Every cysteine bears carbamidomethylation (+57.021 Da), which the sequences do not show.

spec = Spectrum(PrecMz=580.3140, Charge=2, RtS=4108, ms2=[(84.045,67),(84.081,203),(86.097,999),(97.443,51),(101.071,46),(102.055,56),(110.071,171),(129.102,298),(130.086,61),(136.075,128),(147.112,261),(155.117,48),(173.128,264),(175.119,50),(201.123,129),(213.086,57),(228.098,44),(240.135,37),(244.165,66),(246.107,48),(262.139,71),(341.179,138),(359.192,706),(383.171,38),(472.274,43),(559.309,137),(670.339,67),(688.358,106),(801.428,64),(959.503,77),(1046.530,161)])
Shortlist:
1. LSGTLESIPDK (almost certain)
Modified residues: none
Formula: C50H86N12O19
Monoisotopic mass: 1158.6132 Da
Backbone bonds with an ion: 9 of 10
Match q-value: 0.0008
Precursor neutral mass: 1158.613 Da
Residues whose order the peaks leave open: G3-T4
Peak labels: y1 147.112, y2 262.139, y5 559.309, y9 959.503, y10 1046.530, b2 201.123, b4 359.192, b5 472.274, b7 688.358, b8 801.428, y1-H2O 129.102, y1-NH3 130.086, b3-H2O 240.135, b4-H2O 341.179, b7-H2O 670.339, a2 173.128, internal PD 213.086, internal SGT-H2O 228.098, internal SGT 246.107, imm E-H2O 84.045, imm K-NH3 84.081, imm L/I 86.097, imm E 102.055

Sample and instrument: Cleavage enzyme: trypsin. The instrument used was Q Exactive Plus.